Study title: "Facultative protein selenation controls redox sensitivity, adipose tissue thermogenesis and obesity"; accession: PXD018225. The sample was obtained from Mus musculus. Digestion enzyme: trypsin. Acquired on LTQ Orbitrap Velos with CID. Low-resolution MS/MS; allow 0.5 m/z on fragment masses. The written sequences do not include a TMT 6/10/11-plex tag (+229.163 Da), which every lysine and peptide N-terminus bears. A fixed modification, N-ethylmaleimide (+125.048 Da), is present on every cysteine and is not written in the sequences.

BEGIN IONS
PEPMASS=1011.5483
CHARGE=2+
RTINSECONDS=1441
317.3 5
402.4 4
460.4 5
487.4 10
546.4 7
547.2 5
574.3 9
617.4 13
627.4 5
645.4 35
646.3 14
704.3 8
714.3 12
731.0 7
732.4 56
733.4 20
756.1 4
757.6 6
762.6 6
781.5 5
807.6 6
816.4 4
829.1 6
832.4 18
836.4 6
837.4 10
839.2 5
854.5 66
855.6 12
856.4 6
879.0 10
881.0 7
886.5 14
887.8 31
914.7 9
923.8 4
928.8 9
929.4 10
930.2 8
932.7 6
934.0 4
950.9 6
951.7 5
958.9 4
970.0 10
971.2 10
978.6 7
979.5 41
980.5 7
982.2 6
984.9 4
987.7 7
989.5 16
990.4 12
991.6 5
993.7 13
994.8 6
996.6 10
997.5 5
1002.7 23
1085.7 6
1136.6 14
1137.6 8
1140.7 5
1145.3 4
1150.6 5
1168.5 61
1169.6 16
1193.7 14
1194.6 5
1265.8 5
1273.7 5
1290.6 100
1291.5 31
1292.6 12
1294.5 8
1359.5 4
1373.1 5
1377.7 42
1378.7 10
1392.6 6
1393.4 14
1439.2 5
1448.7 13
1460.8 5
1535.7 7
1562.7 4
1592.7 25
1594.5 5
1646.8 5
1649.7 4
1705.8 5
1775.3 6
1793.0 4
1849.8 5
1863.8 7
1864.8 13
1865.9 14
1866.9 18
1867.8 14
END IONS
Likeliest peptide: SIGSASPGPGQPPLSSPTR [secure, 99%]
Mods: only the fixed ones
Formula: C84[13C]4H145N24[15N]O29
Theoretical neutral mass: 2021.0745 Da
Explained intensity: 58%
Cleavages seen: 12 of 18
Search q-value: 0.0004
Observed mass: 2021.082 Da
Order taken from the database: P9-Q11, P13-S15, P17-R19
Fragment ions:
1290.6,y13
854.5,y8
1168.5,b11
732.4,b6
1377.7,y14
645.4,b5
1291.5,y13 13C
1592.7,y17
1002.7,precursor-H2O++
733.4,b6 13C
1169.6,b11 13C
1193.7,y12
1136.6,y11
646.3,b5 13C
886.5,b8
617.4,a5
1448.7,y15
855.6,y8 13C
714.3,b6-H2O
1378.7,y14 13C
837.4,y8-NH3
487.4,b3
574.3,b4
1137.6,y11 13C
1535.7,y16
546.4,a4
836.4,y8-H2O
757.6,y7
627.4,b5-H2O
317.3,b1
1150.6,b11-H2O
1705.8,y18
1273.7,y13-NH3
1140.7,a11
1265.8,b12
1194.6,y12 13C
402.4,a2
1562.7,b15
1649.7,b16